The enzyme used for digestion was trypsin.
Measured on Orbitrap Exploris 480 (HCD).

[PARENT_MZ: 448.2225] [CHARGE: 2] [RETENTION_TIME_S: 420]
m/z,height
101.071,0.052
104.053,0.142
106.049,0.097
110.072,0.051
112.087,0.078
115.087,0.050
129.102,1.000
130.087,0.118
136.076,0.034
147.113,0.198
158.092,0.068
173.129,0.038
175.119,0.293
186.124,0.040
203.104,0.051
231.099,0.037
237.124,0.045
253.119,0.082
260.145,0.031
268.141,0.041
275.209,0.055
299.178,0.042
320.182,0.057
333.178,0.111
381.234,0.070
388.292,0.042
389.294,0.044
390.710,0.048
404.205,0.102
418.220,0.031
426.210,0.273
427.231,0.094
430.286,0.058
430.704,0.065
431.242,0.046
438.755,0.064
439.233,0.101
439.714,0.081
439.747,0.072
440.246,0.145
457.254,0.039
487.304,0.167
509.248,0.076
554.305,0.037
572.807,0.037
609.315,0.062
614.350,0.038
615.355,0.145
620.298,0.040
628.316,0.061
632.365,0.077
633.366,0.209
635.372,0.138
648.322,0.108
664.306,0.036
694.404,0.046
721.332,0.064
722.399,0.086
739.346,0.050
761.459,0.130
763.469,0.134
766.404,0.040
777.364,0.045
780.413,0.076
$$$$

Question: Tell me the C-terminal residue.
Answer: Arginine (R)

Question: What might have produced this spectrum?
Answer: TERNYGR - 0.99

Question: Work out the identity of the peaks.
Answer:
112.087 → immonium R-NH3
136.076 → immonium Y
158.092 → y1-NH3
175.119 → y1
203.104 → a2
231.099 → b2
333.178 → y5²⁺
439.714 → precursor-NH3²⁺
509.248 → y4
648.322 → y5-NH3
664.306 → b5
721.332 → b6
777.364 → y6-NH3

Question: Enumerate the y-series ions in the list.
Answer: y1, y4 and y5.

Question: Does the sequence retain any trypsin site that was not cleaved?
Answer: 1 missed: after R3.

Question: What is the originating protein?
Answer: Peptidase M23 (Amuc_0391, B2UNB8), residues 185 to 191.

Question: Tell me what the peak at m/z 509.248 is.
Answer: mz=509.248; ion=y4; description=the last 4 residues (NYGR), charge 1+